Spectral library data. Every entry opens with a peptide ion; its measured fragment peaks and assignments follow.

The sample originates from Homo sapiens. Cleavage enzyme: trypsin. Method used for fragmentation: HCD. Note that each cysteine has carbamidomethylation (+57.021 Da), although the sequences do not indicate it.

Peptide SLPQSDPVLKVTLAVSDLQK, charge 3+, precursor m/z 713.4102
(101.071 5) "immonium Q"
(102.055 6)
(109.065 4)
(120.081 25)
(129.102 27) "y(1)-H2O"
(136.076 6)
(173.128 57) "a(2)"
(185.128 7)
(201.124 21) "b(2)"
(213.086 4)
(215.140 6)
(226.117 21)
(242.185 5)
(286.953 5)
(428.177 23) "internal PQSD"
(429.175 5)
(482.776 6)
(503.286 5) "y(4)"
(533.299 4) "b(10)++"
(590.308 16) "y(5)"
(601.364 7) "y(11)++"
(624.293 5)
(646.702 70) "y(18)+++"
(647.035 100) "y(18)+++ M+1"
(647.719 17)
(689.375 15) "y(6)"
(715.051 5)
(715.374 7)
(737.384 7)
(755.955 17) "y(14)++"
(760.421 21) "y(7)"
(766.914 4)
(779.121 5)
(803.410 6)
(856.989 13) "y(16)++"
(857.488 20) "y(16)++ M+1"
(873.505 7) "y(8)"
(921.520 5)
(969.546 36) "y(18)++"
(974.556 21) "y(9)"
Confidence in the match: 0.99

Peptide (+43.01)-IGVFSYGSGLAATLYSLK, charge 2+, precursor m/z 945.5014
(120.081 25) "immonium F"
(129.102 27) "a(1)"
(130.086 3) "y(1)-NH3"
(136.076 14) "immonium Y"
(147.112 6) "y(1)"
(157.097 19) "b(1)"
(175.118 8)
(214.118 62) "b(2)"
(226.118 5)
(258.143 3) "internal SGL"
(260.197 4) "y(2)"
(272.171 5)
(285.191 50) "a(3)"
(313.186 100) "b(3)"
(316.165 3)
(347.227 18) "y(3)"
(373.185 12)
(460.253 16) "b(4)"
(510.291 16) "y(4)"
(529.275 12) "b(5)-H2O"
(623.374 13) "y(5)"
(653.349 4)
(702.232 4)
(724.420 23) "y(6)"
(728.376 4)
(767.362 4) "b(7)"
(795.453 27) "y(7)"
(828.476 4)
(866.500 23) "y(8)"
(979.578 7) "y(9)"
(1034.495 5)
(1036.599 14) "y(10)"
(1123.632 19) "y(11)"
(1180.658 63) "y(12)"
(1343.720 6) "y(13)"
(1344.729 6) "y(13) M+1"
(1430.743 29) "y(14)"
(1577.817 14) "y(15)"
(1578.813 16) "y(15) M+1"
(1604.554 4)
Confidence in the match: 0.99